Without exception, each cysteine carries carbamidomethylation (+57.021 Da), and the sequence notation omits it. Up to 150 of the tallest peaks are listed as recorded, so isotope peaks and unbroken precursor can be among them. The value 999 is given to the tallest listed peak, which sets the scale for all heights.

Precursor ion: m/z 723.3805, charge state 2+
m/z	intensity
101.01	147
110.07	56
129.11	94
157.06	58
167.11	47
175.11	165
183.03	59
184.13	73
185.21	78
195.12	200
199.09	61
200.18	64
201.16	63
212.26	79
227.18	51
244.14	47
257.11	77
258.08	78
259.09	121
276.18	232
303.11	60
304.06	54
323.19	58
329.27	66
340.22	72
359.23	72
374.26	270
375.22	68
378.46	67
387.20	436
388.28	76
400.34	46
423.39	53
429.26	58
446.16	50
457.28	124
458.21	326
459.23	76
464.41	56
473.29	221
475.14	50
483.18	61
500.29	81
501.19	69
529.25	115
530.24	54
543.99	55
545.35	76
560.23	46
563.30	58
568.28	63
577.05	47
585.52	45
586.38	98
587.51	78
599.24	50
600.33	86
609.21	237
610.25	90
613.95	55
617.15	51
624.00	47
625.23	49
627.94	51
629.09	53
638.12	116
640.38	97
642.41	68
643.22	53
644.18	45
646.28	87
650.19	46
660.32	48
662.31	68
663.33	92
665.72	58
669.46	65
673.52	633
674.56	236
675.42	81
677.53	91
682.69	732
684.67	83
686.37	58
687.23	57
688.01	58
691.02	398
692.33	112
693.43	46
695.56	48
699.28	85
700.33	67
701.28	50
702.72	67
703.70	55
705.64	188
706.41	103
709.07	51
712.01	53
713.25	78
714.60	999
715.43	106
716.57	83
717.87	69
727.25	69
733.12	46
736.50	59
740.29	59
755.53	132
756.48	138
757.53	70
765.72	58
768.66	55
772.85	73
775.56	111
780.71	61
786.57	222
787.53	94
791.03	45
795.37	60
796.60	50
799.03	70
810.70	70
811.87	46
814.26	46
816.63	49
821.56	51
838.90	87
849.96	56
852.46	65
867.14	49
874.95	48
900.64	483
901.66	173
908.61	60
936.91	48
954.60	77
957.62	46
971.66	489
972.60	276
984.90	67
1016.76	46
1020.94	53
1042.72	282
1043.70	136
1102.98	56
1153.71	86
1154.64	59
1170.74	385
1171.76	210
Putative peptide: QM(+15.99)QAANISLVAQR [confident]
Calculated mass: 1444.7456 Da
Error: +0.6 ppm
Cleavages seen: 10 of 12
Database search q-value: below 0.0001
Fragment annotation: 101.01 -> a(1), 175.11 -> y(1), 258.08 -> b(2)-18, 259.09 -> b(2)-17, 276.18 -> b(2), 374.26 -> y(3), 375.22 -> y(3) M+1, 387.20 -> b(3)-17, 388.28 -> b(3)-17 M+1, 457.28 -> b(4)-18, 458.21 -> b(4)-17, 459.23 -> b(4)-17 M+1, 473.29 -> y(4), 529.25 -> b(5)-17, 530.24 -> b(5)-17 M+1, 586.38 -> y(5), 642.41 -> b(6)-18, 660.32 -> b(6), 673.52 -> y(6), 674.56 -> y(6) M+1, 714.60 -> precursor-18^2, 756.48 -> b(7)-17, 757.53 -> b(7)-17 M+1, 786.57 -> y(7), 787.53 -> y(7) M+1, 900.64 -> y(8), 901.66 -> y(8) M+1, 954.60 -> y(9)-17, 971.66 -> y(9), 972.60 -> y(9) M+1, 1042.72 -> y(10), 1043.70 -> y(10) M+1, 1153.71 -> y(11)-17, 1154.64 -> y(11)-17 M+1, 1170.74 -> y(11), 1171.76 -> y(11) M+1

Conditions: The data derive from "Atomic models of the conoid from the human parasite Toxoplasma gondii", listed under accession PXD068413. Sample species: Toxoplasma gondii. Cleaved with trypsin. Recorded on Orbitrap Eclipse. Expect fragment mass errors of up to 0.5 m/z.